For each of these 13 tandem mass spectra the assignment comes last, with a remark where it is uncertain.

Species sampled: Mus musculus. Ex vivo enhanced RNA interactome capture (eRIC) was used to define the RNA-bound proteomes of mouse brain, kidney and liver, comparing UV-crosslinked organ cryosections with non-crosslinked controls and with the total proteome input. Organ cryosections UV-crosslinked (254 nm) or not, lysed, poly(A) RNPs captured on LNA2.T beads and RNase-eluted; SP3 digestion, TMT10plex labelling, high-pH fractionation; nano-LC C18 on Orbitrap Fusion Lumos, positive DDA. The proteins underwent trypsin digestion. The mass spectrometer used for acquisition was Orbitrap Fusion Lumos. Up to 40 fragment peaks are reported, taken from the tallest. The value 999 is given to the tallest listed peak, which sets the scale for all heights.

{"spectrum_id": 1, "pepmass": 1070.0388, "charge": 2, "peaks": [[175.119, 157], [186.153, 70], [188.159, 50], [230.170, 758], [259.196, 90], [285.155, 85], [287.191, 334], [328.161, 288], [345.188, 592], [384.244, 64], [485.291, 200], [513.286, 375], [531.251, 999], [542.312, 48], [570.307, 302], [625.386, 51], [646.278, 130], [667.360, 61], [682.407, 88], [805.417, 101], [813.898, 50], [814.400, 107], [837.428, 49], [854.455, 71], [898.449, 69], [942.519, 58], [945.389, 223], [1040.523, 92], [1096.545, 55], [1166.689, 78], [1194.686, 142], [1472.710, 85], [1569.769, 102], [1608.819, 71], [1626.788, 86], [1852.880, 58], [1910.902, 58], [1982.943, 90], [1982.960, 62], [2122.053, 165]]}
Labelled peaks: y1 (175.119); tag ion (230.170); a1 (259.196); b1 (287.191); y3-NH3 (328.161); y3 (345.188); b2 (384.244); a3 (485.291); b3 (513.286); y5 (531.251); a4 (542.312); b4 (570.307); int(PP(+15.99)GK(+229.16)) (625.386); y6 (646.278); b5 (667.360); y14²⁺ (813.898); b7 (837.428); y9 (945.389); a8 (1166.689); b8 (1194.686); y12 (1472.710); y13 (1569.769); b12 (1608.819); y14 (1626.788); y16 (1852.880)
Best candidate: (+229.16)-GPEGPP(+15.99)GK(+229.16)P(+15.99)GEDGEP(+15.99)GR (prob. 75%)

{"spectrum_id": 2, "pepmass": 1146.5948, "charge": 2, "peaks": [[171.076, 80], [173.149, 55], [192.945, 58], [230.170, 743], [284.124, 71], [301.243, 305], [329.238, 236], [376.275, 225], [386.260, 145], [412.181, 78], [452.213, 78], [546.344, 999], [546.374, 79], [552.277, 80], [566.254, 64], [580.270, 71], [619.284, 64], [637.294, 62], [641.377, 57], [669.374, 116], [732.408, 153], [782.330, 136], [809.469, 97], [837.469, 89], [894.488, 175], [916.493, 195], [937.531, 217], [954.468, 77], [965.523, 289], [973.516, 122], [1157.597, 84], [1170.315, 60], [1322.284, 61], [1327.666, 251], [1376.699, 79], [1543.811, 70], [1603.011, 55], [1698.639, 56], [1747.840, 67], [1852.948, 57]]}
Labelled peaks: int(GP(+15.99)) (171.076); tag ion (230.170); int(GP(+15.99)P(+15.99)) (284.124); a1 (301.243); b1 (329.238); y1 (376.275); b2 (386.260); int(P(+15.99)GP(+15.99)AG) (412.181); int(P(+15.99)P(+15.99)GPA) (452.213); y3 (546.344); a5 (641.377); b5 (669.374); y5 (732.408); a7 (809.469); b7 (837.469); b8 (894.488); y7 (916.493); a9 (937.531); b9 (965.523); y8 (973.516); y10 (1157.597); y12 (1327.666); b14 (1376.699)
Best candidate: (+229.16)-VGP(+15.99)P(+15.99)GPAGAP(+15.99)GP(+15.99)AGP(+15.99)AGEP(+15.99)GK(+229.16) (prob. 70%)

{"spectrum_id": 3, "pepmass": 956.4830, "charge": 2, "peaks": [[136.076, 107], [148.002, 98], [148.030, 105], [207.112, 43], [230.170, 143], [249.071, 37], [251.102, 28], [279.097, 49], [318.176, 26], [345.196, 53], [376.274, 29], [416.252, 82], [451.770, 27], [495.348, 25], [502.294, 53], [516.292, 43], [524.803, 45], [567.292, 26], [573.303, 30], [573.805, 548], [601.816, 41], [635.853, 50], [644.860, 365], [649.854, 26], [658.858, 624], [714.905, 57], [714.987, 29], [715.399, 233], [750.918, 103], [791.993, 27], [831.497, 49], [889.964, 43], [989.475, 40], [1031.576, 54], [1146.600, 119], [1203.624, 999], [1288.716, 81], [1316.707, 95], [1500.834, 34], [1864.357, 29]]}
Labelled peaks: Y immonium (136.076); tag ion (230.170); y2 (249.071); int(YD-CO) (251.102); int(YD) (279.097); b1 (345.196); b6²⁺ (573.805); b8-H2O²⁺ (649.854); b8²⁺ (658.858); b9²⁺ (715.399); b10²⁺ (750.918); b3 (831.497); b12²⁺ (889.964); b5 (1031.576); b6 (1146.600); b7 (1203.624); a8 (1288.716); b8 (1316.707); b10 (1500.834)
Best candidate: (+229.16)-DK(+229.16)EAEDGIIAYDD (prob. 99%)

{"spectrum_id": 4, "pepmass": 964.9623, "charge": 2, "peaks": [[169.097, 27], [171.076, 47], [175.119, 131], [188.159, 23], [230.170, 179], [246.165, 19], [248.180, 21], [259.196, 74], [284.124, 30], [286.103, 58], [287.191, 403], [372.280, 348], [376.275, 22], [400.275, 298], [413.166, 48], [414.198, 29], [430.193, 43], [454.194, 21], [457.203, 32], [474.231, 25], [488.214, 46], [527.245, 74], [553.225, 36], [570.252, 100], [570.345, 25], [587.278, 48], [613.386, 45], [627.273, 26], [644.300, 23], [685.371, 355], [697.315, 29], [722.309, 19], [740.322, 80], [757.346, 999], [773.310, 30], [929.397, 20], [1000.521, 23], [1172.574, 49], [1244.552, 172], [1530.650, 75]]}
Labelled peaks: int(PA) (169.097); int(P(+15.99)G) (171.076); y1 (175.119); tag ion (230.170); a1 (259.196); int(DPA) (284.124); int(P(+15.99)GD) (286.103); b1 (287.191); a2 (372.280); b2 (400.275); int(P(+15.99)P(+15.99)GE) (413.166); int(P(+15.99)GDPA) (454.194); y4-NH3 (457.203); y4 (474.231); int(PAFGD) (488.214); y5-NH3 (570.252); b4 (570.345); y5 (587.278); y6-NH3 (627.273); y6 (644.300); b5 (685.371); y7-NH3 (740.322); y7 (757.346); y9 (929.397); b8 (1000.521); b10 (1172.574); y12 (1244.552)
Best candidate: (+229.16)-GIP(+15.99)GDPAFGDP(+15.99)GP(+15.99)P(+15.99)GER (prob. 75%)

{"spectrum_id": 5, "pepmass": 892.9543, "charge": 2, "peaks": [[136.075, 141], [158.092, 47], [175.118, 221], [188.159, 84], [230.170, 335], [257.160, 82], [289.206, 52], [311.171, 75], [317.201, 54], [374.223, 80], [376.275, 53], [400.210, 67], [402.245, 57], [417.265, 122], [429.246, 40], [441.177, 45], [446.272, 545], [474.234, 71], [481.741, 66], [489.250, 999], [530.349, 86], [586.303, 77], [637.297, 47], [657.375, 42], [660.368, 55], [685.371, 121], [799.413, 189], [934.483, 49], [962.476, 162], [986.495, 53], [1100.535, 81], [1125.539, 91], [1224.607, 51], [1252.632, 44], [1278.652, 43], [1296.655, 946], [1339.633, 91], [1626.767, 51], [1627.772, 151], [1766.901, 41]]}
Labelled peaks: Y immonium (136.075); y1-NH3 (158.092); y1 (175.118); tag ion (230.170); y2-NH3 (257.160); a1 (289.206); int(PVN) (311.171); b1 (317.201); b2 (374.223); y4-NH3 (429.246); int(NYY) (441.177); y4 (446.272); int(PVNY) (474.234); b3 (489.250); b4 (586.303); int(PVNYY) (637.297); a5 (657.375); y6 (660.368); b5 (685.371); b6 (799.413); a7 (934.483); b7 (962.476); y8 (986.495); y9 (1100.535); b8 (1125.539); b9 (1224.607); y11-H2O (1278.652); y11 (1296.655); b10 (1339.633)
Best candidate: (+229.16)-SGDPVNYYVDTAVR (prob. 99%)

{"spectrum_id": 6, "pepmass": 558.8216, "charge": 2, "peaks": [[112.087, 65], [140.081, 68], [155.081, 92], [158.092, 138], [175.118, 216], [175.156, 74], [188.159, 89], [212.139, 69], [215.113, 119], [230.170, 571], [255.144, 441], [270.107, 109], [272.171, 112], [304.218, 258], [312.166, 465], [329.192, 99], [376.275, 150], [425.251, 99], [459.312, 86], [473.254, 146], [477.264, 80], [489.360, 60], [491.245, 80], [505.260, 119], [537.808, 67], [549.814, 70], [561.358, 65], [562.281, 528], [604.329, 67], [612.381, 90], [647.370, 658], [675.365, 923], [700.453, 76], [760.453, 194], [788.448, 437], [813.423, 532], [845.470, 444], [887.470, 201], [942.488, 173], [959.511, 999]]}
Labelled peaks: R-NH3 immonium (112.087); int(GP) (155.081); y1-NH3 (158.092); y1 (175.118); tag ion (230.170); y2-NH3 (255.144); y2 (272.171); y3-NH3 (312.166); y3 (329.192); y4-NH3 (425.251); a2 (477.264); b2 (505.260); parent-H2O²⁺ (549.814); b3 (562.281); y6 (612.381); a4 (647.370); b4 (675.365); a5 (760.453); b5 (788.448); y7-NH3 (813.423); b6 (845.470)
Best candidate: (+229.16)-GW(+31.99)GLLGPR (prob. 90%)

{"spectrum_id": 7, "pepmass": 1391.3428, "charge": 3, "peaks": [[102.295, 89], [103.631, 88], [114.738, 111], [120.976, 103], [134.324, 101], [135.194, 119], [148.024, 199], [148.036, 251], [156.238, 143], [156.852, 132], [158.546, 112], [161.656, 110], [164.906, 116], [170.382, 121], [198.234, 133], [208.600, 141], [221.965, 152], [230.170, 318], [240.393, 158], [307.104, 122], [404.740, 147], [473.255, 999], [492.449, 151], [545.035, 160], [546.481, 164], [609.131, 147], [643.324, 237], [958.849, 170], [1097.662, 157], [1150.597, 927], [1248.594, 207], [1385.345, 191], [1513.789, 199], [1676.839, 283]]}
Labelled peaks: tag ion (230.170); b3 (473.255); b5 (643.324); y12 (1150.597); b22²⁺ (1248.594); parent-H2O³⁺ (1385.345); y18 (1676.839)
Best candidate: (+229.16)-AGDP(+15.99)GLQGP(+15.99)AGAP(+15.99)GEK(+229.16)GEP(+15.99)GDDGPSGLDGPP(+15.99)GPQGLAGQR (prob. 35%)

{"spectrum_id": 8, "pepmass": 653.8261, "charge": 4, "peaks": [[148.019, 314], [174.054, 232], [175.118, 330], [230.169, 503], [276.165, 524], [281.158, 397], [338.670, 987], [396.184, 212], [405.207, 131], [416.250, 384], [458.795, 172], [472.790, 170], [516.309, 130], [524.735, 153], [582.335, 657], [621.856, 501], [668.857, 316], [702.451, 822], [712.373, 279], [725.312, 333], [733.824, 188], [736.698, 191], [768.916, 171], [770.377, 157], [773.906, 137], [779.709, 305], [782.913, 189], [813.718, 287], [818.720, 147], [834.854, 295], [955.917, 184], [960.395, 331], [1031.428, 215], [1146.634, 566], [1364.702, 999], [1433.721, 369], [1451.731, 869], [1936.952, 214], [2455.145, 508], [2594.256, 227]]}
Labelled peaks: y1 (175.118); tag ion (230.169); y2 (276.165); y4²⁺ (281.158); y5²⁺ (338.670); y6²⁺ (396.184); y3 (405.207); b3²⁺ (416.250); b4²⁺ (472.790); b5²⁺ (516.309); y9²⁺ (524.735); b2 (702.451); y12-NH3²⁺ (725.312); y12²⁺ (733.824); b15³⁺ (736.698); b9-H2O²⁺ (773.906); b16³⁺ (779.709); b9²⁺ (782.913); y14²⁺ (834.854); y16²⁺ (955.917); y8-NH3 (960.395); y9-NH3 (1031.428); b6 (1146.634); b7 (1364.702); b8-H2O (1433.721); b8 (1451.731); b13 (1936.952)
Best candidate: (+229.16)-K(+229.16)DELSDW(+31.99)SLAGEDDRETR (prob. 90%)

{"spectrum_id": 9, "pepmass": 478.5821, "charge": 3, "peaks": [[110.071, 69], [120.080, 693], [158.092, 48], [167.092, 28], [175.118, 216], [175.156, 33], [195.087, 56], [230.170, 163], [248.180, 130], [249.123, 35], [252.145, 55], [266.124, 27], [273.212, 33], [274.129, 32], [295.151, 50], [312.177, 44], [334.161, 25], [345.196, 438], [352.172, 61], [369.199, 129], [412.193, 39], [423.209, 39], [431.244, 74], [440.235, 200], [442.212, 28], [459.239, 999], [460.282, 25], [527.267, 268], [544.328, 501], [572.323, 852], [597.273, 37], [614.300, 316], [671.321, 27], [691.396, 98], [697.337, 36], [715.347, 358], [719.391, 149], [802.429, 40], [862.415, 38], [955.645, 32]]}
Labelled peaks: H immonium (110.071); F immonium (120.080); y1-NH3 (158.092); int(GH-CO) (167.092); y1 (175.118); int(GH) (195.087); tag ion (230.170); int(FT) (249.123); int(AGH) (266.124); y2-NH3 (295.151); y2 (312.177); b1 (345.196); y3-NH3 (352.172); y3 (369.199); y4-NH3 (423.209); a2 (431.244); y4 (440.235); b2-NH3 (442.212); b2 (459.239); y5 (527.267); a3 (544.328); b3 (572.323); y6-NH3 (597.273); y6 (614.300); a4 (691.396); y7-H2O (697.337); y7 (715.347); b4 (719.391); b5-H2O (802.429); y8 (862.415)
Best candidate: (+229.16)-N(+0.98)NLFTSSAGHR (prob. 98%)

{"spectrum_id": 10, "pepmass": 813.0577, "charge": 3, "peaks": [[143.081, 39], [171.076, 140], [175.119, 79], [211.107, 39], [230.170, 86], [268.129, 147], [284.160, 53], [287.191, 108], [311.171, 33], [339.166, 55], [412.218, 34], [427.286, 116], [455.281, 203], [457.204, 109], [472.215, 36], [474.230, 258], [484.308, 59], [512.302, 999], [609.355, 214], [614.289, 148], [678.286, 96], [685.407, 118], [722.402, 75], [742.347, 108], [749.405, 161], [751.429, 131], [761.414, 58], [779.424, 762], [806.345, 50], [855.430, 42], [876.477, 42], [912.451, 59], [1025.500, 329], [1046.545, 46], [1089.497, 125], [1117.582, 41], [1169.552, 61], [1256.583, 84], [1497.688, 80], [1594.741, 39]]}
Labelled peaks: int(P(+15.99)G-CO) (143.081); int(P(+15.99)G) (171.076); y1 (175.119); int(PP(+15.99)) (211.107); tag ion (230.170); int(GPP(+15.99)) (268.129); int(P(+15.99)GL) (284.160); b1 (287.191); int(AGPP(+15.99)) (339.166); int(P(+15.99)GLQ) (412.218); a3 (427.286); b3 (455.281); y4-NH3 (457.204); y4 (474.230); a4 (484.308); b4 (512.302); b5 (609.355); y6-CH4SO (614.289); y6 (678.286); b6 (722.402); y7-CH4SO (742.347); a7 (751.429); b7-H2O (761.414); b7 (779.424); y7 (806.345); y8-CH4SO (855.430); b8 (876.477); y9-CH4SO (912.451); y10-CH4SO (1025.500); b10 (1046.545); y10 (1089.497); b11 (1117.582); y12-CH4SO (1169.552); y13-CH4SO (1256.583); y16-CH4SO (1497.688); y17-CH4SO (1594.741)
Best candidate: (+229.16)-GPAGPP(+15.99)GPP(+15.99)GASGSP(+15.99)GLQGM(+15.99)P(+15.99)GER (prob. 75%)

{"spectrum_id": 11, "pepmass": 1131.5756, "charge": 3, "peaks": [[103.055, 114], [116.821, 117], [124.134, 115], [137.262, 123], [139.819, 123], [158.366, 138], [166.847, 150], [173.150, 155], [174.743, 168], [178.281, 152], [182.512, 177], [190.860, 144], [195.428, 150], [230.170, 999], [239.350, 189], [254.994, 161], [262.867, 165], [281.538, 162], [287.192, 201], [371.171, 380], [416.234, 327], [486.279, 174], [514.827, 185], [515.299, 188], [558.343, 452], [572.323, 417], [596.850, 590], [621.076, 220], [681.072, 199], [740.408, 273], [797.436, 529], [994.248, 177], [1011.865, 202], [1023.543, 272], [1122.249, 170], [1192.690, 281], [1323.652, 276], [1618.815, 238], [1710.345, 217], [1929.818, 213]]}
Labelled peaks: no assignments
Best candidate: unassigned

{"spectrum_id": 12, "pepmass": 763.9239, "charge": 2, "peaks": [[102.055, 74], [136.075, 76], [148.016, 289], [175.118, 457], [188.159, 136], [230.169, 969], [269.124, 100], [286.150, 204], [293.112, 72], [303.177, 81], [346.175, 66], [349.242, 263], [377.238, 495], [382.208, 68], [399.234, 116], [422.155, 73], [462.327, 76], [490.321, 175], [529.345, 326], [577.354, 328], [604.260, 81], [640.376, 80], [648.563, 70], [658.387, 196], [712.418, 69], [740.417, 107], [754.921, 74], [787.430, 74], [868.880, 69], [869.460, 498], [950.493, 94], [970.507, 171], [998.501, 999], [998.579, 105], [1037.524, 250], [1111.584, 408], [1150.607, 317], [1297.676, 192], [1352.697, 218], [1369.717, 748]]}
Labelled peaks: E immonium (102.055); Y immonium (136.075); y1 (175.118); tag ion (230.169); y2-NH3 (286.150); int(YE) (293.112); y2 (303.177); a1 (349.242); b1 (377.238); y3-NH3 (399.234); int(YEE) (422.155); a2 (462.327); b2 (490.321); y4 (529.345); b3 (577.354); y5-H2O (640.376); y5 (658.387); a4 (712.418); b4 (740.417); parent-H2O²⁺ (754.921); y6 (787.430); b5 (869.460); y7 (950.493); a6 (970.507); b6 (998.501); y8 (1037.524); b7 (1111.584); y9 (1150.607)
Best candidate: (+229.16)-FLSYEELLQR (prob. 99%)

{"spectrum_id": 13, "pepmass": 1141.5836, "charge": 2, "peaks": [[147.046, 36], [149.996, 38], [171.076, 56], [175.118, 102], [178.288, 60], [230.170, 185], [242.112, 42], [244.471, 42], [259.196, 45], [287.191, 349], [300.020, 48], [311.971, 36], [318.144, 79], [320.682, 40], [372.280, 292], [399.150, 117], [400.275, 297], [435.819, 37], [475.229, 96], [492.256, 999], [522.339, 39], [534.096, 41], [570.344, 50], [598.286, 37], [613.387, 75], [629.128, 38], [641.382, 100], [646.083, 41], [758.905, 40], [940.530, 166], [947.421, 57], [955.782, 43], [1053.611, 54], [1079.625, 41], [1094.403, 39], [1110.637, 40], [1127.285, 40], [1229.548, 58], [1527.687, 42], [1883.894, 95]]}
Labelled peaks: int(P(+15.99)G) (171.076); y1 (175.118); tag ion (230.170); int(P(+15.99)GA) (242.112); a1 (259.196); b1 (287.191); int(P(+15.99)GF) (318.144); a2 (372.280); int(P(+15.99)P(+15.99)GD) (399.150); b2 (400.275); y4-NH3 (475.229); y4 (492.256); b4 (570.344); a5 (613.387); b5 (641.382); b8 (940.530); y9 (947.421); b9 (1053.611); b10 (1110.637); y12 (1229.548)
Best candidate: (+229.16)-GLP(+15.99)GALGEIGPQGP(+15.99)P(+15.99)GDP(+15.99)GFR (prob. 70%)